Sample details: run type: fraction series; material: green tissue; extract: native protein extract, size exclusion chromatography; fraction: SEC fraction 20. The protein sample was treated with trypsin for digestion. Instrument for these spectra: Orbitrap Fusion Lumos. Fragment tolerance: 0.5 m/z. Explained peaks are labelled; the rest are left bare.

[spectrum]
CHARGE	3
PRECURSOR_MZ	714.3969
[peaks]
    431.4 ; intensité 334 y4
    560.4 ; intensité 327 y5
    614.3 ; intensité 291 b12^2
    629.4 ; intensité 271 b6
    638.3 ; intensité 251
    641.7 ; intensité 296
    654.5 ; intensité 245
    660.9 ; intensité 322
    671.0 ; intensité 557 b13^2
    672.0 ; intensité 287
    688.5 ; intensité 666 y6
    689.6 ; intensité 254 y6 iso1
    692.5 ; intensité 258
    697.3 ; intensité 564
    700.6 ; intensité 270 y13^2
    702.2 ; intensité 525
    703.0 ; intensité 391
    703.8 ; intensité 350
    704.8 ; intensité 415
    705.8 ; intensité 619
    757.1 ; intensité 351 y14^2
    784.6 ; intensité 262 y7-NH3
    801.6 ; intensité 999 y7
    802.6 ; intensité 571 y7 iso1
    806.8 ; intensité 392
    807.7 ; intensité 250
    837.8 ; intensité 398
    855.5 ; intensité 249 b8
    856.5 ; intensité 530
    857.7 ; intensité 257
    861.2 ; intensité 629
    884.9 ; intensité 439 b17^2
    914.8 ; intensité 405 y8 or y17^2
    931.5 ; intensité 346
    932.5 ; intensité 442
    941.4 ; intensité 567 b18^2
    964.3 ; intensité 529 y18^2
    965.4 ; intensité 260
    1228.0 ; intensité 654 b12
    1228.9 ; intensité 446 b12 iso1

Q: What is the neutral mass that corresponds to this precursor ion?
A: 2140.169 Da, obtained as 3 × (m/z − 1.00728).

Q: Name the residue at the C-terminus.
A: The residue is lysine (K).

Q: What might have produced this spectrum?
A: LTVDSILLDEGAIIQEGLNK
Confidence in the match: almost certain, 99%

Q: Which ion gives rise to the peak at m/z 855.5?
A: m/z 855.5 is b8: the first 8 residues (LTVDSILL), charge 1+.

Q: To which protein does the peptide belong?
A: Rieske domain-containing protein (SELMODRAFT_424962, D8SRJ9), residues 486 to 505.

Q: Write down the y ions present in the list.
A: y4, y5, y6, y7, y13, y14 and y18.

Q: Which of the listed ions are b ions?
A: b6, b8, b12, b13, b17 and b18.